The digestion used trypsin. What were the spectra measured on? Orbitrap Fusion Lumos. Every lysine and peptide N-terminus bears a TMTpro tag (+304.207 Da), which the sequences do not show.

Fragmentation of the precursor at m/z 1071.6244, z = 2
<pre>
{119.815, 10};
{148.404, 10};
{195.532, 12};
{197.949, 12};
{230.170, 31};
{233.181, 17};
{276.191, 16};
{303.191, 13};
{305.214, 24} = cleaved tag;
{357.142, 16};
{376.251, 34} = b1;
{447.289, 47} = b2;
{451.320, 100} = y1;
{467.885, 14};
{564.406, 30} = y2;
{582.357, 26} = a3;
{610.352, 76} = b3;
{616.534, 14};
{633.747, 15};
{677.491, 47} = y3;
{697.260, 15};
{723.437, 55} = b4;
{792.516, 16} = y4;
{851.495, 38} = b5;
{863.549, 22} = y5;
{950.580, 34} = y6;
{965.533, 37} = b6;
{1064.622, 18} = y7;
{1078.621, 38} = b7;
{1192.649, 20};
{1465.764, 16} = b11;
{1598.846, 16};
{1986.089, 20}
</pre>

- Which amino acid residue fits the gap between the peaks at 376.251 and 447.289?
  That is a gap of 71.038, so it matches alanine (A) (residue mass 71.037).

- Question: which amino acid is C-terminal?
  Lysine, i.e. K.

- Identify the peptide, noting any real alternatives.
  AAYLQNLNSADLLK (prob. 0.99)

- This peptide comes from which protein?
  Myosin-1 (Myh1, Q5SX40), residues 387 to 400.

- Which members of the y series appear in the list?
  y1, y2, y3, y4, y5, y6 and y7.

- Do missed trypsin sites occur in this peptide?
  Missed cleavages: none.